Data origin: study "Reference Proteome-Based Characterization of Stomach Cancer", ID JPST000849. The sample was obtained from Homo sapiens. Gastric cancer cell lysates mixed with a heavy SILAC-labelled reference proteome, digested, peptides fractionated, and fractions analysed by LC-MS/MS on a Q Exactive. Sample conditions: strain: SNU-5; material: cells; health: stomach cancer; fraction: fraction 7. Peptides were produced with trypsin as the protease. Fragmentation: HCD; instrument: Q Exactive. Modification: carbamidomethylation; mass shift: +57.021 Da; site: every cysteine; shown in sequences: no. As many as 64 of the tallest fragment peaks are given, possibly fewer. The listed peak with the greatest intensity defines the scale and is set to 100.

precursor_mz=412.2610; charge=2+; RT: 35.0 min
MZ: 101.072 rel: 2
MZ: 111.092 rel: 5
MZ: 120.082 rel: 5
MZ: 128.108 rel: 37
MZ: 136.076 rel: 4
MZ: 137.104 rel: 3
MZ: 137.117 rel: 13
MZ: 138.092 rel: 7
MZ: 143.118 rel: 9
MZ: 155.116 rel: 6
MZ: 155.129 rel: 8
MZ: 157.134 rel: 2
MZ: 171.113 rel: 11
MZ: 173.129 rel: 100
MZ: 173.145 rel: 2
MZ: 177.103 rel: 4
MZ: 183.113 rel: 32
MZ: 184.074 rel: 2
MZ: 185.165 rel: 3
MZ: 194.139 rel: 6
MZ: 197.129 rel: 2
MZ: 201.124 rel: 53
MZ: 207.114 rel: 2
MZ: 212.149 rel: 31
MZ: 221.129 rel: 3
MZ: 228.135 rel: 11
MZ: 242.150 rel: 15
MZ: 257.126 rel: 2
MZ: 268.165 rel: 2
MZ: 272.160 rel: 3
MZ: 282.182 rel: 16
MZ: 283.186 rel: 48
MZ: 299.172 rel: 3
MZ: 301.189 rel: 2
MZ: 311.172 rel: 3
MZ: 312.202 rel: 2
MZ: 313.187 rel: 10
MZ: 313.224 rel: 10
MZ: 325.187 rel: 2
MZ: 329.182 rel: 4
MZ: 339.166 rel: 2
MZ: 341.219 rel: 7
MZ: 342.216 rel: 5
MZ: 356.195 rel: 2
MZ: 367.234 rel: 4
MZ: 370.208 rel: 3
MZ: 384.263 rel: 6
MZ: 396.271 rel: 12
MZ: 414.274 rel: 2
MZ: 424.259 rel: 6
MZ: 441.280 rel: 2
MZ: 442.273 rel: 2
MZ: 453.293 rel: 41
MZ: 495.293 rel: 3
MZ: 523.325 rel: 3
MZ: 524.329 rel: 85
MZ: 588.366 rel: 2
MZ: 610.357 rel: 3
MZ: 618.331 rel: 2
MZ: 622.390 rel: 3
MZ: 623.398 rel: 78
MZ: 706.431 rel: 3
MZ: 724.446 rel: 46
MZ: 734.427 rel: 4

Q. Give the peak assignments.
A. 155.129 [y1 +K[Label:13C(6)15N(2)]] | 212.149 [y2 +G] | 283.186 [y3 +A] | 396.271 [y4 +L] | 453.293 [y5 +G] | 524.329 [y6 +A] | 623.398 [y7 +V] | 312.202 [y7 2+] | 724.446 [y8 +T] | 201.124 [b2 +VT] | 137.117 [y1-H2O] | 194.139 [y2-H2O] | 706.431 [y8-H2O] | 183.113 [b2-H2O] | 282.182 [b3-H2O] | 523.325 [b6-H2O] | 173.129 [a2] | 143.118 [int(VA-CO)] | 171.113 [int(VA)] | 228.135 [int(VAG)] | 242.150 [int(AGL)] | 272.160 [int(TVA)] | 299.172 [int(GLAG)] | 313.187 [int(AGLA)] | 329.182 [int(TVAG)] | 341.219 [int(VAGL)]

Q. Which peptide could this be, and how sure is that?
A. VTVAGLAGK[Label:13C(6)15N(2)] (confidence 99%)

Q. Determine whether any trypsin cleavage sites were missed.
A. No site was missed.

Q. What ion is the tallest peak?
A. m/z 173.129 corresponds to a2, i.e. the first 2 residues (VT), charge 1+, minus CO.

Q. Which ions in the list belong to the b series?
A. b2.

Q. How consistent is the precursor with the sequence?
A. Since the calculated m/z is 412.2600, the error works out to +2.4 ppm.